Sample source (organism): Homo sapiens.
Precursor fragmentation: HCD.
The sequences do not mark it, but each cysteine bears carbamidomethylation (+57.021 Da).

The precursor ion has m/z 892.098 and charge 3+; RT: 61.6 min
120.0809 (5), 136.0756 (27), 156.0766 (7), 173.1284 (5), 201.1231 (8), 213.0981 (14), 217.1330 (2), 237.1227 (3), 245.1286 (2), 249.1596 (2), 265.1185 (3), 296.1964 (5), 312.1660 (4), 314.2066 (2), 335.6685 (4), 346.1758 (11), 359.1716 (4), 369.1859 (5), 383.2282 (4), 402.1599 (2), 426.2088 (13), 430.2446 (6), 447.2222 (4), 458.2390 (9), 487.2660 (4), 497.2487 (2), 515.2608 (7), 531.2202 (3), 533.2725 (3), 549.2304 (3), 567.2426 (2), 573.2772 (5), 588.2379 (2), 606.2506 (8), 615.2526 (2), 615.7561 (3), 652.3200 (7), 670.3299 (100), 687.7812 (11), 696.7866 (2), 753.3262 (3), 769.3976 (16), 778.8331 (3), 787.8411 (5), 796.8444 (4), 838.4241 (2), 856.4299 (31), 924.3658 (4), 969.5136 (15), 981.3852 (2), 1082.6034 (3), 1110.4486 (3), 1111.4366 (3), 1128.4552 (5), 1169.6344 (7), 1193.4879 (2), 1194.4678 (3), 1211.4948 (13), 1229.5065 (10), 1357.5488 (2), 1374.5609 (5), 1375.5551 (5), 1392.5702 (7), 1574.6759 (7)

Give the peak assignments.
Imm-F 120.0809
Imm-Y 136.0756
y1 156.0766
int(IS-CO) 173.1284
int(IS) 201.1231
y2 213.0981
int(PF-CO) 217.1330
int(TY-CO) 237.1227
int(PF) 245.1286
int(TY) 265.1185
int(ISL-H2O) 296.1964
y3 312.1660
int(ISL) 314.2066
y7(2+) 335.6685
int(PFGG) 359.1716
y4 369.1859
b5-H2O 402.1599
y5 426.2088
int(PFGGV) 458.2390
int(PFGGVG) 515.2608
b6-H2O 549.2304
b6 567.2426
y6 573.2772
b7-H2O 606.2506
y7 670.3299
y8 769.3976
y9-H2O 838.4241
y9 856.4299
b10 924.3658
y10 969.5136
b11 981.3852
y11 1082.6034
b12-H2O 1110.4486
b12-NH3 1111.4366
b12 1128.4552
y12 1169.6344
b13-H2O 1211.4948
b13 1229.5065
b14-H2O 1374.5609
b14-H2O+i 1375.5551
b14 1392.5702
b16-H2O 1574.6759

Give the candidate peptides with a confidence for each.
TSSGSFGGNEGFTYISLLSVPFGGVGH, probability 0.99

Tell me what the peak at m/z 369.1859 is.
The annotation at m/z 369.1859 is y4, which stands for the last 4 residues (GVGH), charge 1+.

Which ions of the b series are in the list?
b6, b10, b11, b12, b13 and b14.

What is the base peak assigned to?
The signal at m/z 670.3299 is annotated y7: the last 7 residues (PFGGVGH), charge 1+.

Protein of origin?
Aldehyde dehydrogenase family 3 member B2 (ALDH3B2, P48448), residues 300 to 326.